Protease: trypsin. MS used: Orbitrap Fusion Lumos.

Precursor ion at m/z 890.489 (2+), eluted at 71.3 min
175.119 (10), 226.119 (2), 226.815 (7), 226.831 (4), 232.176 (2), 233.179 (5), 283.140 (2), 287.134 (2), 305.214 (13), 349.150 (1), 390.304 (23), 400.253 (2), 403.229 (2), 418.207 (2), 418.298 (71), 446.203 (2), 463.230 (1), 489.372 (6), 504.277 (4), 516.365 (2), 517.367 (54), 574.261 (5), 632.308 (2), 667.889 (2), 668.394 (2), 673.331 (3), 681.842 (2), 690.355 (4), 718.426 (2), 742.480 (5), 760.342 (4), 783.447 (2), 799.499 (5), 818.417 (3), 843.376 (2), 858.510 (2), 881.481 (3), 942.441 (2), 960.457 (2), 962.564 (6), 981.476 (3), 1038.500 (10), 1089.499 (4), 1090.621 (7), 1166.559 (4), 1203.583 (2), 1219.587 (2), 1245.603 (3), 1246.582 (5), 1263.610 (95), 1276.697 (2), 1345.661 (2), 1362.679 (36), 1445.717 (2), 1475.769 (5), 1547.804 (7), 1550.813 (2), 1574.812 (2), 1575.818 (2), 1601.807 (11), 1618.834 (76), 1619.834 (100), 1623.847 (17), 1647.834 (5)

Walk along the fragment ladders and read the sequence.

The neutral mass calculated from the precursor m/z 890.489 and charge 2+ is 1778.963 Da.

y series | from C-terminus | start H2O + H+ (19.018):
y1 175.119: +156.101 = R
y3 403.229: +228.110 = a gap consistent with D + L/I, or E + V, or M + P
y4 504.277: +101.048 = T
y5 690.355: +186.078 = W
y6 818.417: +128.062 = Q
y7 981.476: +163.059 = Y
y8 1038.500: +57.024 = G
y9 1166.559: +128.059 = Q
y10 1263.610: +97.051 = P
y11 1362.679: +99.069 = V
Remaining mass between the last y ion and MH+: 417.29 = L/I with the terminal +304.21

Start at 1.007 (a proton) and follow the b series from the N-terminus:
b1 418.298: +417.291 = L/I with the terminal +304.21
b2 517.367: +99.069 = V
b4 742.480: +225.113 = a gap consistent with P + Q
b5 799.499: +57.019 = G
b6 962.564: +163.065 = Y
b7 1090.621: +128.057 = Q
b8 1276.697: +186.076 = W

Putting the steps together: (+304.21)-LVPQGYQWT[gap 228.110]R. This is not a full sequence. I and L are not distinguished.

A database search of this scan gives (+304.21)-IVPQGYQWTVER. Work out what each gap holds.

228.110 Da is VE, whose residues add up to 228.111.
The peptide's calculated mass is 1778.964 Da.

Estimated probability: 0.99
Peak labels:
| m/z | ion |
|---|---|
| 175.12 | y1 |
| 226.12 | internal-PQ |
| 283.14 | internal-PQG |
| 287.13 | y2-NH3 |
| 305.21 | tag ion |
| 349.15 | internal-QGY |
| 390.30 | a1 |
| 403.23 | y3 |
| 418.30 | b1 |
| 446.20 | internal-PQGY |
| 489.37 | a2 |
| 504.28 | y4 |
| 517.37 | b2 |
| 574.26 | internal-PQGYQ |
| 632.31 | y10^2+ |
| 673.33 | y5-NH3 |
| 681.84 | y11^2+ |
| 690.36 | y5 |
| 742.48 | b4 |
| 760.34 | internal-PQGYQW |
| 799.50 | b5 |
| 818.42 | y6 |
| 881.48 | p-H2O^2+ |
| 962.56 | b6 |
| 981.48 | y7 |
| 1038.50 | y8 |
| 1090.62 | b7 |
| 1166.56 | y9 |
| 1245.60 | y10-H2O |
| 1246.58 | y10-NH3 |
| 1263.61 | y10 |
| 1276.70 | b8 |
| 1345.66 | y11-NH3 |
| 1362.68 | y11 |